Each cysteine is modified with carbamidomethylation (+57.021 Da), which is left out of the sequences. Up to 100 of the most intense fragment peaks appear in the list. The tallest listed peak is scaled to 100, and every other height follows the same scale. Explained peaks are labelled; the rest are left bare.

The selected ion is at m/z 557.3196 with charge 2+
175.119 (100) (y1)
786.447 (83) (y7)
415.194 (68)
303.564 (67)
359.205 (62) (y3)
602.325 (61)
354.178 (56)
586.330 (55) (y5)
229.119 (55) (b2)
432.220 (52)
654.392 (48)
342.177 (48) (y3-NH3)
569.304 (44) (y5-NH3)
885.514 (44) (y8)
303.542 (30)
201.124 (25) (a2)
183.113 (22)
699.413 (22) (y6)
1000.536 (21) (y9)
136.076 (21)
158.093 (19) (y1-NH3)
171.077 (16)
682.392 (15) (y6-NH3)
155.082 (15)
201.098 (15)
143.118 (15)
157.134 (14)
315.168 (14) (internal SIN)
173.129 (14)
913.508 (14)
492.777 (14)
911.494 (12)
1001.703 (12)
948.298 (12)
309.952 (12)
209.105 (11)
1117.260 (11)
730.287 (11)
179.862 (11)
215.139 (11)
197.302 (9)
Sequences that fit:
1. LDVSINLPSR (99%)
Modifications: none | Elemental formula: C48H84N14O16 | Monoisotopic mass: 1112.6190 Da | Mass error: +5.1 ppm | Explained intensity: 48% | Organism: Equus caballus | Precursor neutral mass: 1112.625 Da | Termini: one end was not made by the enzyme

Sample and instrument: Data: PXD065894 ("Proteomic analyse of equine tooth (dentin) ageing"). Organism(s): Equus caballus. Dentin powder decalcified with EDTA, then guanidine hydrochloride extraction, dialysis, trypsin digestion, C18 ZipTip desalting; nano-LC C18 90 min gradient, Q Exactive HF DDA top16 HCD, label-free quantification. Sample conditions: material: dentin. Proteins were digested with trypsin. Analysis was carried out on Q Exactive HF.